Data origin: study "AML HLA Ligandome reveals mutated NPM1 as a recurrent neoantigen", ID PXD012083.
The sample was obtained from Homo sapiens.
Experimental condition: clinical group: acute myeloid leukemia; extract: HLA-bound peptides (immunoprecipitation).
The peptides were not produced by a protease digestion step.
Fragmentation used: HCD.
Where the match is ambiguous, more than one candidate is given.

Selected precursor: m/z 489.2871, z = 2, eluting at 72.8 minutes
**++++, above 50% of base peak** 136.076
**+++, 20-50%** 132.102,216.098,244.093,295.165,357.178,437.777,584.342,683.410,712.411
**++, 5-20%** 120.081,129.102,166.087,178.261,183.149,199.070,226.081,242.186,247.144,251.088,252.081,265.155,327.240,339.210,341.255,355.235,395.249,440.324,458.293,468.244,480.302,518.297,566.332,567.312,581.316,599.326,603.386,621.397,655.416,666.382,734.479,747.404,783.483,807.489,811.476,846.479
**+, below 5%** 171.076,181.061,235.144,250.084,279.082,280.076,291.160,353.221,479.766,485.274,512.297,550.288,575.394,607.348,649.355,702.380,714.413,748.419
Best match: NEIKVVYL, high
Calculated monoisotopic mass: 976.5593 Da
Mass error: +0.3 ppm
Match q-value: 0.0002
Taxon: Homo sapiens
Order not fixed by the main ion series: N1-E2
Annotated peaks: 132.102 y1, 136.076 immonium Y, 216.098 a2, 226.081 b2-18, 242.186 int. IK, 244.093 b2, 295.165 y2, 327.240 int. KVV, 341.255 int. IKV, 357.178 b3, 440.324 int. IKVV, 468.244 b4-17, 485.274 b4, 566.332 b5-18, 567.312 b5-17, 584.342 b5, 621.397 y5, 655.416 a6, 666.382 b6-17, 683.410 b6, 734.479 y6, 846.479 b7